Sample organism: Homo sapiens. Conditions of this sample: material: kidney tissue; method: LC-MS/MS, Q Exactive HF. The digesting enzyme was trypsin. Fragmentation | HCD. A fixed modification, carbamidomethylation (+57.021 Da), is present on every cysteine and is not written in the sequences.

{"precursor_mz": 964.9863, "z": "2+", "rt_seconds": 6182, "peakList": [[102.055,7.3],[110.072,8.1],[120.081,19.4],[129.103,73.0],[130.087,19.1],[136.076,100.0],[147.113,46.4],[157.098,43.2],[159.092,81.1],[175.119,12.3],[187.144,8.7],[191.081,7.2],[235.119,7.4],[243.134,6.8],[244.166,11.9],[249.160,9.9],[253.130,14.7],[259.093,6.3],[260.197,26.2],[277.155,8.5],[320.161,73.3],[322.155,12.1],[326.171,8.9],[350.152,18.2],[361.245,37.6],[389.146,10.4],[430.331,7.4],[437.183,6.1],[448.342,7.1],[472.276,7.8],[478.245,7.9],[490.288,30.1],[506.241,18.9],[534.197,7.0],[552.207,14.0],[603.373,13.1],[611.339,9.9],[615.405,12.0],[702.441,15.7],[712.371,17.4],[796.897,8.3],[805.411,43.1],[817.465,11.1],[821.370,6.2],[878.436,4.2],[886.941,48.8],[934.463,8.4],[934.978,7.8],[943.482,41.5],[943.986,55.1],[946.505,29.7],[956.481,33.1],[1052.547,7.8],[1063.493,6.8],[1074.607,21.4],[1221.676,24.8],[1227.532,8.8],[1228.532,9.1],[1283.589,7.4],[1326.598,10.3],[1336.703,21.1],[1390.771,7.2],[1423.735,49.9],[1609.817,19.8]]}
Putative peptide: [Carbamyl]-IYWSDFKEDVIETIK, probability 99%
Mods: carbamylation on the N-terminus
Molecular formula: C90H133N19O28
Theoretical neutral mass: 1927.9567 Da
Explained intensity: 79%
Ions assigned: immonium Y (136.076), immonium W (159.092), b2 (320.161), a1 (129.103), y12 (1423.735), y14^2 (886.941), y1 (147.113), b1 (157.098), y13^2 (805.411), y3 (361.245), precursor-NH3^2 (956.481), y4 (490.288), y8 (946.505), y2 (260.197), y10 (1221.676), y9 (1074.607), y11 (1336.703), y13 (1609.817), immonium F (120.081), y1-NH3 (130.087), b3 (506.241), int YW (350.152), y12^2 (712.371), y6 (702.441), int YWSD (552.207), y5 (603.373), int YW-CO (322.155), y7 (817.465), int WSD (389.146), b10 (1326.598), y10^2 (611.339), b9 M+1 (1228.532), b9 (1227.532), y13-NH3^2 (796.897), a3 (478.245), y4-H2O (472.276), immonium E (102.055), int IE (243.134), int YWS (437.183), y14-NH3^2 (878.436)